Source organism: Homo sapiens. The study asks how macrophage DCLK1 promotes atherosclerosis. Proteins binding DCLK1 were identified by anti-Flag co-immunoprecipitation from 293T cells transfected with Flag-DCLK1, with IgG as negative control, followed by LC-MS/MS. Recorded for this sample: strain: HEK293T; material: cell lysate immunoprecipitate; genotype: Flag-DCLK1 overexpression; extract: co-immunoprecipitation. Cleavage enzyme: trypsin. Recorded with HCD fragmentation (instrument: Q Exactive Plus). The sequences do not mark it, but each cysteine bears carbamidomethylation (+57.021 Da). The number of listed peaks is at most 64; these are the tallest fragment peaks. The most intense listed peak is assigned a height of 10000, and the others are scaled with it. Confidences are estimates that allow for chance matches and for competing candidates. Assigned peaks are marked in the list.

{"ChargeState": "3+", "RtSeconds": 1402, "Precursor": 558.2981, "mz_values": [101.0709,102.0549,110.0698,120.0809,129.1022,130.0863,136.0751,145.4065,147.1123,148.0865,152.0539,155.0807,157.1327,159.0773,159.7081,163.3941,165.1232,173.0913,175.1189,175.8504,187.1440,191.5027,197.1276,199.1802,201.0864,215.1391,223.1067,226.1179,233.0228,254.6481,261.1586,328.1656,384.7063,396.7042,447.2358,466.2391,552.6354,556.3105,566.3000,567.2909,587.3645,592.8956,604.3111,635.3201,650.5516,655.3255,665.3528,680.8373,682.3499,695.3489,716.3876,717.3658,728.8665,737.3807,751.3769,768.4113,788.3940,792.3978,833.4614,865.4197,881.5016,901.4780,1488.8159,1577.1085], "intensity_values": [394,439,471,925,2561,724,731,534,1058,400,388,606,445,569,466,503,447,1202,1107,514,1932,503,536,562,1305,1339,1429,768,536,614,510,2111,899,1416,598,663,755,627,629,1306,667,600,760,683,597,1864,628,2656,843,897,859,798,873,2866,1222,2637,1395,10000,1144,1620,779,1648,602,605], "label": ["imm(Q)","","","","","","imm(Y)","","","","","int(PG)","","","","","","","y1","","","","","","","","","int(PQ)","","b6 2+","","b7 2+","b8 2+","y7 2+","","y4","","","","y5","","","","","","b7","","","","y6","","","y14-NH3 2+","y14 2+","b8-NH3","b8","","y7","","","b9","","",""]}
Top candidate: KAPGGPM(ox)LLPQTYGAR
Assignment confidence: 99%
Molecular formula: C74H121N21O21S
Calculated mass: 1671.8767 Da
Precursor mass error: -2.5 ppm
Matched intensity: 45%
Bonds covered: 9 of 15
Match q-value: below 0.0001
Protein's organism: Homo sapiens
Precursor neutral mass: 1671.872 Da